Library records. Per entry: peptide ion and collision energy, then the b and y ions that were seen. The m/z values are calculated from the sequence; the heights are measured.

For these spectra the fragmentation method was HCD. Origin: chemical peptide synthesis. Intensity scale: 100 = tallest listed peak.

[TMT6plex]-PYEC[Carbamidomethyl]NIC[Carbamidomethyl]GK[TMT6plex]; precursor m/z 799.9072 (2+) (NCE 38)
<peaks>
593.33,100 = y3
433.30,71 = y2
376.28,61 = y1
619.33,60 = b3
893.40,55 = b5
490.29,44 = b2
980.49,33 = y6
820.45,26 = y5
706.41,25 = y4
779.36,25 = b4
1006.49,22 = b6
1109.53,18 = y7
1166.52,11 = b7
327.22,5 = b1
</peaks>

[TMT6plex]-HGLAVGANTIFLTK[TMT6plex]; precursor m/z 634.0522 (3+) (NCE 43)
<peaks>
477.32,100 = y2
608.37,100 = b4
382.73,60 = b6++
537.33,59 = b3
376.28,58 = y1
737.48,58 = y4
304.69,47 = b4++
590.41,46 = y3
707.44,37 = b5
424.25,29 = b2
764.46,29 = b6
269.17,28 = b3++
367.23,24 = b1
835.50,22 = b7
418.25,14 = b7++
354.22,12 = b5++
475.27,9 = b8++
949.54,9 = b8
525.80,7 = b9++
850.56,5 = y5
212.63,3 = b2++
369.24,2 = y4++
1050.59,2 = b9
184.12,1 = b1++
</peaks>

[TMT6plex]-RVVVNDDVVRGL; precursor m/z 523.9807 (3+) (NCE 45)
<peaks>
514.29,100 = b7++
193.64,33 = b1++
543.36,28 = y5
456.78,24 = b6++
444.29,22 = y4
658.39,18 = y6
1027.57,13 = b7
132.10,10 = y1
292.71,10 = b3++
386.27,10 = b1
345.22,9 = y3
399.26,9 = b5++
243.17,8 = b2++
887.46,8 = y8
773.42,7 = y7
563.82,6 = b8++
189.12,5 = y2
485.34,5 = b2
584.41,5 = b3
342.24,3 = b4++
</peaks>

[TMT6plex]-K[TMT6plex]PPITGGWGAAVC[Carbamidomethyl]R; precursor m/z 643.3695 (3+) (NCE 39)
<peaks>
587.43,100 = b1
676.91,94 = b9++
671.34,81 = y13++
294.22,77 = b1++
1034.48,77 = y10
447.81,74 = b4++
712.43,71 = b10++
633.31,64 = y6
175.12,62 = y1
342.74,60 = b2++
1341.67,60 = y13
933.44,53 = y9
555.36,49 = b7++
747.95,40 = b11++
498.34,35 = b5++
1244.62,31 = y12
648.40,27 = b8++
526.85,20 = b6++
876.41,20 = y8
505.26,17 = y4
576.29,17 = y5
819.39,17 = y7
622.81,14 = y12++
335.15,10 = y2
434.22,9 = y3
1147.57,8 = y11
</peaks>

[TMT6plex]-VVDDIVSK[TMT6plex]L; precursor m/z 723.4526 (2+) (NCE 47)
<peaks>
658.36,100 = b4
329.24,65 = b1
543.33,29 = b3
576.39,26 = y3
771.45,17 = b5
428.31,16 = b2
675.46,14 = y4
489.36,12 = y2
870.51,8 = b6
788.54,6 = y5
903.57,4 = y6
957.55,2 = b7
1018.60,2 = y7
1117.67,2 = y8
</peaks>

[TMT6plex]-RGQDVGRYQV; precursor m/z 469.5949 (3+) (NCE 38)
<peaks>
343.69,100 = b4++
622.33,49 = y5
721.40,28 = y6
443.29,21 = b2
421.74,15 = b6++
581.32,15 = b8++
118.09,11 = y1
393.23,10 = b5++
193.64,7 = b1++
222.15,7 = b2++
286.18,7 = b3++
283.16,4 = y4++
686.38,4 = b4
836.43,4 = y7
842.47,4 = b6
246.14,3 = y2
409.21,3 = y3
565.31,3 = y4
571.35,1 = b3
</peaks>

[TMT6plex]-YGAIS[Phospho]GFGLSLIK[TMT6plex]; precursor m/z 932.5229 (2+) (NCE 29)
<peaks>
376.28,100 = y1
1063.67,50 = y8
521.29,36 = b3
634.38,32 = b4
689.48,30 = y4
393.23,28 = b1
859.58,27 = y6
489.36,25 = y2
602.44,18 = y3
450.26,14 = b2
1005.46,12 = b7
802.56,9 = y5
1006.65,9 = y7
</peaks>

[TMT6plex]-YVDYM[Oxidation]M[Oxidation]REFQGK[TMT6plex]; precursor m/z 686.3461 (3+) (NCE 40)
<peaks>
607.33,100 = b3
433.30,44 = y2
393.23,39 = b1
770.39,27 = b4
708.42,25 = y4
561.36,23 = y3
492.30,21 = b2
837.47,21 = y5
376.28,20 = y1
497.29,17 = y6++
</peaks>

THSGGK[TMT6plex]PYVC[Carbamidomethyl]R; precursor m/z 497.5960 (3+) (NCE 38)
<peaks>
626.84,100 = y9++
239.11,32 = b2
583.32,28 = y8++
175.12,8 = y1
694.33,8 = y5
554.81,3 = y7++
326.15,2 = b3
597.28,2 = y4
399.23,1 = b6++
434.22,1 = y3
526.30,1 = y6++
</peaks>

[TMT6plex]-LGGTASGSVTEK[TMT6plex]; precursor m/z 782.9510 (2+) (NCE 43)
<peaks>
376.28,100 = y1
343.25,73 = b1
606.37,62 = y3
860.47,52 = b8
558.34,49 = b4
505.32,45 = y2
400.28,40 = b2
457.30,34 = b3
629.38,34 = b5
773.44,28 = b7
716.41,23 = b6
936.52,21 = y7
1222.65,20 = y11
849.49,18 = y6
705.43,17 = y4
959.54,14 = b9
1007.56,14 = y8
792.47,12 = y5
1189.63,10 = b11
1060.58,9 = b10
1165.63,9 = y10
1108.60,4 = y9
</peaks>

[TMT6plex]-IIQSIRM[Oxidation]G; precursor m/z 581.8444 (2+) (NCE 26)
<peaks>
470.81,100 = b6++
820.43,81 = y7
343.25,73 = b1
544.33,48 = b7++
784.51,41 = b5
671.43,35 = b4
584.40,33 = b3
456.34,30 = b2
707.35,24 = y6
223.07,20 = y2
579.29,15 = y5
492.26,5 = y4
379.18,4 = y3
</peaks>

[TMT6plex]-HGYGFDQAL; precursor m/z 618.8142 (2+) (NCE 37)
<peaks>
453.72,100 = b6++
644.34,62 = b4
906.43,53 = b6
322.67,43 = b4++
587.31,37 = b3
424.25,31 = b2
367.23,30 = b1
791.40,20 = b5
132.10,18 = y1
517.75,15 = b7++
203.14,13 = y2
396.21,8 = b5++
1034.49,6 = b7
553.27,4 = b8++
</peaks>

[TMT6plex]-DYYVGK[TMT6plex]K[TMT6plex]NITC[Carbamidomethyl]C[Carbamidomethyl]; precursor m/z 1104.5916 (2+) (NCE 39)
<peaks>
345.20,100 = b1
508.26,55 = b2
671.32,52 = b3
828.49,34 = b8++
770.39,19 = b4
1024.51,10 = y6
1184.67,9 = b6
1438.79,9 = y8
339.08,8 = y2
771.47,8 = b7++
827.41,8 = b5
179.05,6 = y1
885.03,6 = b9++
719.90,5 = y8++
932.50,5 = y11++
935.56,4 = b10++
592.84,3 = b6++
769.43,3 = y9++
1537.86,3 = y9
440.13,2 = y3
</peaks>

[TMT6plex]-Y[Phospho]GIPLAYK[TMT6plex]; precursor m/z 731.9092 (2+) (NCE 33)
<peaks>
820.51,100 = y5
643.31,94 = b3
376.28,34 = y1
539.34,28 = y2
530.22,27 = b2
610.38,26 = y3
473.20,17 = b1
853.44,16 = b5
924.48,14 = b6
990.62,9 = y7
1087.54,7 = b7
740.36,3 = b4
933.60,3 = y6
</peaks>